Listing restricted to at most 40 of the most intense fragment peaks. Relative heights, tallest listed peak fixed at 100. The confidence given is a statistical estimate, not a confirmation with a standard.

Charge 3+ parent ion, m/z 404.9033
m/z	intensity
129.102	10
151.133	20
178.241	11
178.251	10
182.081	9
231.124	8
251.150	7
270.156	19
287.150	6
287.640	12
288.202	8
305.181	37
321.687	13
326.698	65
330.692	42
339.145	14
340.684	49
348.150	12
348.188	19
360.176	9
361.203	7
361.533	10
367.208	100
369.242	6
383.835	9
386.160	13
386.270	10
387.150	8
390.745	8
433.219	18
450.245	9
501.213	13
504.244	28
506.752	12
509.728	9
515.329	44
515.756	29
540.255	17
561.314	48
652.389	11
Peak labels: 288.20 y2, 515.33 y4, 652.39 y5, 326.70 y5²⁺, 390.75 y6²⁺, 433.22 b3, 561.31 b4, 287.15 b2-NH3, 340.68 b5-H2O²⁺
Call: FREKHNIRL, 99%
Chemical formula: C54H89N19O13
Monoisotopic mass: 1211.6887 Da
Error: -0.5 ppm
Cleavages seen: 4 of 8
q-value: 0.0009
Source protein: Prefoldin subunit 2 (PFDN2, Q9UHV9)
Species: Homo sapiens
Order not shown by the fragments: F1-E3, N6-I7, R8-L9

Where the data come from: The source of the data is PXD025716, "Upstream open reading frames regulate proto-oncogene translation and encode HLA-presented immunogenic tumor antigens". The origin of the sample is Homo sapiens. The sample: material: CD34-enriched hematopoietic progenitor cells from mobilized blood; clinical group: benign (no hematological malignancy); extract: HLA class I peptides (W6/32 immunoaffinity); method: nano-LC-MS/MS, Orbitrap Fusion Lumos, CID, positive. No protease was used to prepare these peptides. Method used for fragmentation: CID.